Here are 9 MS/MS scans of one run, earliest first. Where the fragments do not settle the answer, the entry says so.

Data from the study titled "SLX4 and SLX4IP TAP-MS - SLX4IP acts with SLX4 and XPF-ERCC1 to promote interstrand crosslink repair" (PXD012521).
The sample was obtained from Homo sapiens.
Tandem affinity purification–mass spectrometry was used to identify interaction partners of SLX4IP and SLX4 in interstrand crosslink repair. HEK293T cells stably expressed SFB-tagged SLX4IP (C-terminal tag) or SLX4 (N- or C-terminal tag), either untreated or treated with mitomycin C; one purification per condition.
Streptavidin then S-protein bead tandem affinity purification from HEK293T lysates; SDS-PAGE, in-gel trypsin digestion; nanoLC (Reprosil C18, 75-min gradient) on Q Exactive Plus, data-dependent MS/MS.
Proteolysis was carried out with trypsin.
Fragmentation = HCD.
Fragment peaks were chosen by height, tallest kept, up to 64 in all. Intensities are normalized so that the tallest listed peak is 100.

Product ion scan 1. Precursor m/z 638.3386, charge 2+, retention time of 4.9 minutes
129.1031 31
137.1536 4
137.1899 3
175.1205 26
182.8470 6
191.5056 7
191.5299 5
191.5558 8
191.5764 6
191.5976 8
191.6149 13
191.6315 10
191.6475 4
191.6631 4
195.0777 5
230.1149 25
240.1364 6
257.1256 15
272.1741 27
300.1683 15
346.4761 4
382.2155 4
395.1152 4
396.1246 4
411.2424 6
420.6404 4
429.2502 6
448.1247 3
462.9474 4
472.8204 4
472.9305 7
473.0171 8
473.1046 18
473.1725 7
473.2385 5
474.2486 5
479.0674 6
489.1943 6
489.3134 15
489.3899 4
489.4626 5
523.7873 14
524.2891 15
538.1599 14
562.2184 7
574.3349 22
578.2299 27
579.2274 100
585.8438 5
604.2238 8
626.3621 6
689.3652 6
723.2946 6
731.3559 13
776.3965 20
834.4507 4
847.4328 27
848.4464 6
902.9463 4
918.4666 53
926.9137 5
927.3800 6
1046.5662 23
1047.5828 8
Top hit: TQKAASN[Deamidated]GTQIR (99%)
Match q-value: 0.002
Protein: Structure-specific endonuclease subunit SLX4 (SLX4, Q8IY92)
Protein positions: 76-87
Species: Homo sapiens
Residues the ladder does not order: T1-Q2, G8-I11
Peak assignments:
| m/z | ion |
|---|---|
| 175.1205 | y1 |
| 574.3349 | y5 |
| 689.3652 | y6 |
| 776.3965 | y7 |
| 847.4328 | y8 |
| 918.4666 | y9 |
| 1046.5662 | y10 |
| 523.7873 | y10^2 |
| 230.1149 | b2 |
| 429.2502 | b4 |
| 411.2424 | b4-H2O |
| 524.2891 | y10^2 M+1 |

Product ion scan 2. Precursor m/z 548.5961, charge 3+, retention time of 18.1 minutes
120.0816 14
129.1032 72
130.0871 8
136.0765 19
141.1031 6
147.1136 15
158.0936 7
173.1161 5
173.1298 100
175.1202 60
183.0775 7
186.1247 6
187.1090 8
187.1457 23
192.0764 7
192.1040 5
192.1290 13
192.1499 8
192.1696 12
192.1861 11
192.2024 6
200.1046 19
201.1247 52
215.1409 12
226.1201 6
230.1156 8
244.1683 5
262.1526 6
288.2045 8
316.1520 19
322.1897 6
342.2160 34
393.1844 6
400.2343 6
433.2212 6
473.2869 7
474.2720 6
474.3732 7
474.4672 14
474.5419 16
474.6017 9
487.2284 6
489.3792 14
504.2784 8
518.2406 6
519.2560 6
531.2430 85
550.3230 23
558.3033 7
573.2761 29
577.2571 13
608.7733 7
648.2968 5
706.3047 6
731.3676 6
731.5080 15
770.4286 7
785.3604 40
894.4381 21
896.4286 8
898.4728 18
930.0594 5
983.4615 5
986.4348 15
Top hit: SIDLTQSNPDHSSSR (99%)
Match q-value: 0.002
Protein: Structure-specific endonuclease subunit SLX4 (SLX4, Q8IY92)
Protein positions: 1123-1137
Species: Homo sapiens
Cleavage: one end was not made by the enzyme
Residues the ladder does not order: S1-I2, L4-Q6, S7-N8, P9-D10, H11-S12
Peak assignments:
| m/z | ion |
|---|---|
| 175.1202 | y1 |
| 262.1526 | y2 |
| 573.2761 | y5 |
| 785.3604 | y7 |
| 393.1844 | y7^2 |
| 986.4348 | y9 |
| 201.1247 | b2 |
| 316.1520 | b3 |
| 648.2968 | b12^2 |
| 158.0936 | y1-NH3 |
| 173.1298 | a2 |

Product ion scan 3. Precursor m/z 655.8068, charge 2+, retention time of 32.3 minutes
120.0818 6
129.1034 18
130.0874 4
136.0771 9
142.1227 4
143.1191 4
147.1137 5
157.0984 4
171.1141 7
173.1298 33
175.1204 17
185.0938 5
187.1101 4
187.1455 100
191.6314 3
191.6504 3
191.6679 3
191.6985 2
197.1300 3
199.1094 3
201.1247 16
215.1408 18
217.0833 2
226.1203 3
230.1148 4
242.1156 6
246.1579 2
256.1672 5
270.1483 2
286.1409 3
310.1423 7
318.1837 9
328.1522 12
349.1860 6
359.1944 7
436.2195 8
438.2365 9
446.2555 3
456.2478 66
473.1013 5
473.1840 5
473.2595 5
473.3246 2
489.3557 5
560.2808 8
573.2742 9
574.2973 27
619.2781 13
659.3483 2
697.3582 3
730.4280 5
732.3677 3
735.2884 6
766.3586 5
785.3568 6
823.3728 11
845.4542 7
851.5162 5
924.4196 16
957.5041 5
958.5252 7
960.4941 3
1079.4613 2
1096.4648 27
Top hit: TLGDTGFM[Dioxidation]PPDK (90%)
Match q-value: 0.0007
Protein: Serine/threonine-protein phosphatase PGAM5, mitochondrial (PGAM5, Q96HS1)
Protein positions: 274-285
Species: Homo sapiens
Residues the ladder does not order: T1-L2, G3-D4, P10-D11
Peak assignments:
| m/z | ion |
|---|---|
| 147.1137 | y1 |
| 359.1944 | y3 |
| 456.2478 | y4 |
| 619.2781 | y5 |
| 766.3586 | y6 |
| 823.3728 | y7 |
| 924.4196 | y8 |
| 1096.4648 | y10 |
| 215.1408 | b2 |
| 129.1034 | y1-H2O |
| 130.0874 | y1-NH3 |
| 438.2365 | y4-H2O |
| 197.1300 | b2-H2O |
| 187.1455 | a2 |
| 143.1191 | internal LG-CO |
| 171.1141 | internal LG |
| 217.0833 | internal DT |
| 286.1409 | internal LGD |
| 310.1423 | internal PPD |
| 120.0818 | imm. F |

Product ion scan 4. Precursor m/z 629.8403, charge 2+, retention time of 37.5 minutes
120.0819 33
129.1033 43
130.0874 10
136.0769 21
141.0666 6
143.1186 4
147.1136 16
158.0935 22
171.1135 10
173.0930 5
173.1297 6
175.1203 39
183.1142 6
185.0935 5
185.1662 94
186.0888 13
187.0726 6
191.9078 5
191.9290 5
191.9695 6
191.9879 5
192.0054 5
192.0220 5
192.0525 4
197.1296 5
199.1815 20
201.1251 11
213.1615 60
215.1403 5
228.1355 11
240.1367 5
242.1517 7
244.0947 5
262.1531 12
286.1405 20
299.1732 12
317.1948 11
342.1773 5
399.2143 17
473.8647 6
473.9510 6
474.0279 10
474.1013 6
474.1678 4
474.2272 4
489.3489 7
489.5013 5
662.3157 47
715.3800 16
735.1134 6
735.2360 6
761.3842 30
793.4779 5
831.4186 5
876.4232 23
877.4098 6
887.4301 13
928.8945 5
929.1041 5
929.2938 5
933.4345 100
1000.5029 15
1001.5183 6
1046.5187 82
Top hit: VLLGDVS[Formyl]TEAAR (65%); alternatively VLLGDVST[Formyl]EAAR (20%)
The site of the modification is ambiguous.
Protein: Structure-specific endonuclease subunit SLX4 (SLX4, Q8IY92)
Protein positions: 738-749
Species: Homo sapiens
Peak assignments, assuming the first:
| m/z | ion |
|---|---|
| 175.1203 | y1 |
| 317.1948 | y3 |
| 662.3157 | y6 |
| 761.3842 | y7 |
| 933.4345 | y9 |
| 1046.5187 | y10 |
| 213.1615 | b2 |
| 158.0935 | y1-NH3 |
| 185.1662 | a2 |
| 143.1186 | internal LG-CO |
| 171.1135 | internal LG |
| 286.1405 | internal LGD |

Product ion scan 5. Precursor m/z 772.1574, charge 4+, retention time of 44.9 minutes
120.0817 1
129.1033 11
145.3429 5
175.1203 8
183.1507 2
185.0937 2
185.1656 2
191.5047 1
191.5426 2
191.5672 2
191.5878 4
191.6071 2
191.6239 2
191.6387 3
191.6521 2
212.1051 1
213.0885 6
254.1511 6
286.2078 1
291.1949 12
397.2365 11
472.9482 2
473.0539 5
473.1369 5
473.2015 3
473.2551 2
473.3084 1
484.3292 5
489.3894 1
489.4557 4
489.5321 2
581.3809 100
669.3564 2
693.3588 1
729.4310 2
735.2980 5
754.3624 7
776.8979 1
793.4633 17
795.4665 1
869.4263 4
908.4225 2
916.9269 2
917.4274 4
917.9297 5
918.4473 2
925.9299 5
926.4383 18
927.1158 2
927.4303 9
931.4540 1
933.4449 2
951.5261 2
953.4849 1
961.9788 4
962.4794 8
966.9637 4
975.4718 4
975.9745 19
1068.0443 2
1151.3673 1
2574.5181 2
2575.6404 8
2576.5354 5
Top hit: VTKW[Oxidation]QASEPAHSVNGEGGVLASAPDPPVLR (20%); alternatively VTKWQASEPAH[Oxidation]SVNGEGGVLASAPDPPVLR (5%); alternatively VTKWQASEP[Oxidation]AHSVNGEGGVLASAPDPPVLR (5%)
The site of the modification is ambiguous.
Peak assignments, assuming the first:
| m/z | ion |
|---|---|
| 175.1203 | y1 |
| 484.3292 | y4 |
| 581.3809 | y5 |
| 291.1949 | y5^2 |
| 793.4633 | y7 |
| 397.2365 | y7^2 |
| 951.5261 | y9 |
| 962.4794 | y28^3 |
| 869.4263 | b16^2 |
| 926.4383 | b18^2 |
| 975.9745 | b19^2 |
| 1068.0443 | b21^2 |
| 917.4274 | b18-H2O^2 |
| 917.9297 | b18-NH3^2 |
| 966.9637 | b19-H2O^2 |
| 185.0937 | internal PD-CO |
| 213.0885 | internal PD |

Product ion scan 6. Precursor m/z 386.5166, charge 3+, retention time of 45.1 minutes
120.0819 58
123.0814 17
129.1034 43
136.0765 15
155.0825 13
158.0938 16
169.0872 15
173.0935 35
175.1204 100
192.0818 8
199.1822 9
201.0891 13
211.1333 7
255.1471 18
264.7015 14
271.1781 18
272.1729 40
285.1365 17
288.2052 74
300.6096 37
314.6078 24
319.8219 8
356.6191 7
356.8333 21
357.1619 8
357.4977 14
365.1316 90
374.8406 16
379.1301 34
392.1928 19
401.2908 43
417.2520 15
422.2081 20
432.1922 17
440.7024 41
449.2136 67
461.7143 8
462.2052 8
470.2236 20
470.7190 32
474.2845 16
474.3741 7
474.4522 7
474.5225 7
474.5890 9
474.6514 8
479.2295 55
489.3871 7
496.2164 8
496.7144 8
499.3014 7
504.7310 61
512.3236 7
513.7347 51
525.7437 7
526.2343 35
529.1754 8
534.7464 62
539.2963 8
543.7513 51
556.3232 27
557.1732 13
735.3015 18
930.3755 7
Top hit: AENFQELLR and a calcium ion in place of two protons (+37.947 Da), position not fixed by the fragments (90%)
Protein: Structure-specific endonuclease subunit SLX4 (SLX4, Q8IY92)
Protein positions: 812-820
Species: Homo sapiens
Peak assignments:
| m/z | ion |
|---|---|
| 175.1204 | y1 |
| 288.2052 | y2 |
| 401.2908 | y3 |
| 422.2081 | y6^2 |
| 479.2295 | y7^2 |
| 319.8219 | y7^3 |
| 543.7513 | y8^2 |
| 201.0891 | b2 |
| 462.2052 | b4 |
| 158.0938 | y1-NH3 |
| 271.1781 | y2-NH3 |
| 470.2236 | y7-H2O^2 |
| 470.7190 | y7-NH3^2 |
| 534.7464 | y8-H2O^2 |
| 173.0935 | a2 |
| 557.1732 | internal NFQE[Cation:Ca] |
| 120.0819 | imm. F |

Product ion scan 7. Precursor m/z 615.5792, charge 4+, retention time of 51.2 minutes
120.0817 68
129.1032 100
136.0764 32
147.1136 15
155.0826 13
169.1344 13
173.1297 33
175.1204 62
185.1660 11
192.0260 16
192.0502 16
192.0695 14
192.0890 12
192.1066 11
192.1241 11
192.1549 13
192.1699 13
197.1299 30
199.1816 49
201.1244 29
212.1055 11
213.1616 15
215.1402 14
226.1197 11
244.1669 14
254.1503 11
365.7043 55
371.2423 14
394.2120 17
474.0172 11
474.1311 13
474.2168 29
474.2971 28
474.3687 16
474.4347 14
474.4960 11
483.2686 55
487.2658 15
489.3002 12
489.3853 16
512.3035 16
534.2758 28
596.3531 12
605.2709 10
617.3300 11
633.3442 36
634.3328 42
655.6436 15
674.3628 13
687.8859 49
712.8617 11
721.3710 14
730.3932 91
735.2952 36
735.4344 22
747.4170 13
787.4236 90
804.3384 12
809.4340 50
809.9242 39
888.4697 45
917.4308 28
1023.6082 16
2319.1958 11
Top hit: KGDSSAEELKLATQLTGPVM[Dioxidation]PVR (40%)
Peak assignments:
| m/z | ion |
|---|---|
| 175.1204 | y1 |
| 371.2423 | y3 |
| 534.2758 | y4 |
| 633.3442 | y5 |
| 730.3932 | y6 |
| 365.7043 | y6^2 |
| 787.4236 | y7 |
| 394.2120 | y7^2 |
| 888.4697 | y8 |
| 804.3384 | b8 |
| 917.4308 | b9 |
| 721.3710 | b14-NH3^2 |
| 254.1503 | internal GPV |

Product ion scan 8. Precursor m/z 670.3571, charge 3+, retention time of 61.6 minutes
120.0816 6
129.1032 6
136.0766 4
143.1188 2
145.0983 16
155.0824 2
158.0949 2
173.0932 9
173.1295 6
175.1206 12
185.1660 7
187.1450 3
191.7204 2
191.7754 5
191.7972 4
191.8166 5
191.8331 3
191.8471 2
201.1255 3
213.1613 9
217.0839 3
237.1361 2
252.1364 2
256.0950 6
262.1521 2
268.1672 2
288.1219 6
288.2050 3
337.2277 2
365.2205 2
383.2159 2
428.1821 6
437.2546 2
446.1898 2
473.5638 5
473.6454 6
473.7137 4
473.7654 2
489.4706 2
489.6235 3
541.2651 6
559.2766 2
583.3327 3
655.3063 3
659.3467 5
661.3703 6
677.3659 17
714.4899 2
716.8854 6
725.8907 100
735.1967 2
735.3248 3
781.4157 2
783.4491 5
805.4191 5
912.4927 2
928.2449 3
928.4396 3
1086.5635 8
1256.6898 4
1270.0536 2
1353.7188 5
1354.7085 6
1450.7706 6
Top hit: TADTGLPPGLSSELSSLAHR (99%)
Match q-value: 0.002
Protein: Structure-specific endonuclease subunit SLX4 (SLX4, Q8IY92)
Protein positions: 757-776
Species: Homo sapiens
Cleavage: one end was not made by the enzyme
Residues the ladder does not order: T1-A2, T4-G5, P8-L10, L14-S15, S16-L17, A18-H19
Peak assignments:
| m/z | ion |
|---|---|
| 175.1206 | y1 |
| 383.2159 | y3 |
| 583.3327 | y5 |
| 783.4491 | y7 |
| 912.4927 | y8 |
| 1086.5635 | y10 |
| 1353.7188 | y13 |
| 677.3659 | y13^2 |
| 1450.7706 | y14 |
| 725.8907 | y14^2 |
| 173.0932 | b2 |
| 288.1219 | b3 |
| 446.1898 | b5 |
| 559.2766 | b6 |
| 158.0949 | y1-NH3 |
| 716.8854 | y14-H2O^2 |
| 155.0824 | b2-H2O |
| 428.1821 | b5-H2O |
| 541.2651 | b6-H2O |
| 145.0983 | a2 |
| 173.1295 | internal LS-CO |
| 201.1255 | internal LS |
| 217.0839 | internal DT |
| 252.1364 | internal PPG |
| 268.1672 | internal GLP |
| 365.2205 | internal GLPP |

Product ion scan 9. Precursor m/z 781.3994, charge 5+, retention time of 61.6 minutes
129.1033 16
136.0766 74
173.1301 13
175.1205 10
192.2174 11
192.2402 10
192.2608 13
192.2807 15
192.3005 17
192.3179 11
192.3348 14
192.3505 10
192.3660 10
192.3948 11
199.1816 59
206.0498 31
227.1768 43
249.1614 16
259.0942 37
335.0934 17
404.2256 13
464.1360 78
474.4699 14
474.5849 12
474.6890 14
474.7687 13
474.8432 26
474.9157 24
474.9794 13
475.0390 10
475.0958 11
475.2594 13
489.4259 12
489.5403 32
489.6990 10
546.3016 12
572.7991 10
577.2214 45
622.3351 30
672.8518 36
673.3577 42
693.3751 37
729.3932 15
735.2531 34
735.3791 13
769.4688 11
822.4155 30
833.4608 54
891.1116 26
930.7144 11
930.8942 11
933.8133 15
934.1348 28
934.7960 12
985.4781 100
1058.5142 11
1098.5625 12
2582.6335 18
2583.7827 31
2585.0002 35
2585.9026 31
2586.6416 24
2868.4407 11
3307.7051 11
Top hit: LILYNDGDSLQYIERDGTESYLTVSSHPNSLM[Oxidation]KK (35%)
Peak assignments:
| m/z | ion |
|---|---|
| 833.4608 | y7 |
| 572.7991 | y10^2 |
| 622.3351 | y11^2 |
| 672.8518 | y12^2 |
| 729.3932 | y13^2 |
| 891.1116 | y23^3 |
| 933.8133 | y24^3 |
| 227.1768 | b2 |
| 129.1033 | y1-H2O |
| 199.1816 | a2 |
| 136.0766 | imm. Y |
| 673.3577 | y12^2 M+1 |